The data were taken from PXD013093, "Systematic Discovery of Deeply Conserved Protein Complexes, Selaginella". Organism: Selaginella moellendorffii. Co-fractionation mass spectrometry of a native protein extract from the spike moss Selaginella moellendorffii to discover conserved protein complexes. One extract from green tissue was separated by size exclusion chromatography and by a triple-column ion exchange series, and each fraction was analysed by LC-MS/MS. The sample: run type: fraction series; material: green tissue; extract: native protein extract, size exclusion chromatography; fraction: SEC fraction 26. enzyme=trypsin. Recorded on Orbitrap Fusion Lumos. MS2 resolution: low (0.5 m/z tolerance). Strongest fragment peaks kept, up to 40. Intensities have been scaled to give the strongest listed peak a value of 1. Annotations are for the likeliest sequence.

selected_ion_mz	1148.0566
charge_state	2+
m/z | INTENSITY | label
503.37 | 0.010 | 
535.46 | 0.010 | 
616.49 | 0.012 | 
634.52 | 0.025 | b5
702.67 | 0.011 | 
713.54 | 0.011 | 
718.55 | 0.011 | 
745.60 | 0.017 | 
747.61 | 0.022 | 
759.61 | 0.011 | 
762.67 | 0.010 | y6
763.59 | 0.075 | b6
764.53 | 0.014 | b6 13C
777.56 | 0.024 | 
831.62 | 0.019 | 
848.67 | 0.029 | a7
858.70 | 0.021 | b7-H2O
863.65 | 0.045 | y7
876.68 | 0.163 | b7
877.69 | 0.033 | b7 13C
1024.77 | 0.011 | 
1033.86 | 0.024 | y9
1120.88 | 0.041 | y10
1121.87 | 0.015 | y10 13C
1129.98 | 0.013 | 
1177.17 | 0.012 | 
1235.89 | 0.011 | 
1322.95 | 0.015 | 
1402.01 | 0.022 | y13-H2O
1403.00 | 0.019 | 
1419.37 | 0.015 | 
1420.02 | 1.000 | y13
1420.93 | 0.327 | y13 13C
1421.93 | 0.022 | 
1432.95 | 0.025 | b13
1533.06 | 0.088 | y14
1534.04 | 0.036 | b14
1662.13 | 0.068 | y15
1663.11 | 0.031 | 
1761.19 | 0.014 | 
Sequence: LEEYVEIPSDSGITFNEQPK (secure)
Theoretical neutral mass: 2294.0954 Da; Mass error: +1.4 ppm; Share of listed intensity explained: 86%; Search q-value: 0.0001